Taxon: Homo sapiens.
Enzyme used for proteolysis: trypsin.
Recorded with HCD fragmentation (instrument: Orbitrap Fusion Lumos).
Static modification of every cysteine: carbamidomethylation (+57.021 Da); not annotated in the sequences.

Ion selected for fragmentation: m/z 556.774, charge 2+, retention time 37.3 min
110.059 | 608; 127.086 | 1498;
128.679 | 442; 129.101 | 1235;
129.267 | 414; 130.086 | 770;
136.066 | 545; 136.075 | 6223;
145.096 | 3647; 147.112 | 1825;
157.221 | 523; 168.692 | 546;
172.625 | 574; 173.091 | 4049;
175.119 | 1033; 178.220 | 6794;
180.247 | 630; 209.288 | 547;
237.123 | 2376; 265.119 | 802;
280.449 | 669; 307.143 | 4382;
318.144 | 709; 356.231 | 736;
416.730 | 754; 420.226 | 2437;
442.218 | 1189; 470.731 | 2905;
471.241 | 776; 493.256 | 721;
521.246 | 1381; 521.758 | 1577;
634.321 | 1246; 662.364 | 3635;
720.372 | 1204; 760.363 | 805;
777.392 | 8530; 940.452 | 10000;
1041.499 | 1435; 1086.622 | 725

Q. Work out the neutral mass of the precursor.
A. The neutral mass is 1111.533 Da, from (m/z − 1.00728) × 2.

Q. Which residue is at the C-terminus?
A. That is lysine (K).

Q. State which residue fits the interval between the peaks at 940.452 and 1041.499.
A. The gap is 101.047, which matches threonine (T), residue mass 101.048.

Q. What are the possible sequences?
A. ATYDK(gg)LCK (0.99)

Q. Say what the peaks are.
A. 129.10 y1-H2O; 130.09 y1-NH3; 136.08 Y immonium; 145.10 a2; 147.11 y1; 173.09 b2; 237.12 TY-CO internal; 265.12 TY internal; 307.14 y2; 318.14 b3-H2O; 420.23 y3; 470.73 y6^2; 521.25 y7^2; 634.32 YDK(gg)L internal; 662.36 y4; 760.36 y5-NH3; 777.39 y5; 940.45 y6; 1041.50 y7

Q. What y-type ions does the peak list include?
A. y1, y2, y3, y4, y5, y6 and y7.

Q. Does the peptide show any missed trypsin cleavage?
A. No, none.

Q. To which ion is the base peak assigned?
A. The peak at m/z 940.452 is y6: the last 6 residues (YDKLCK), charge 1+.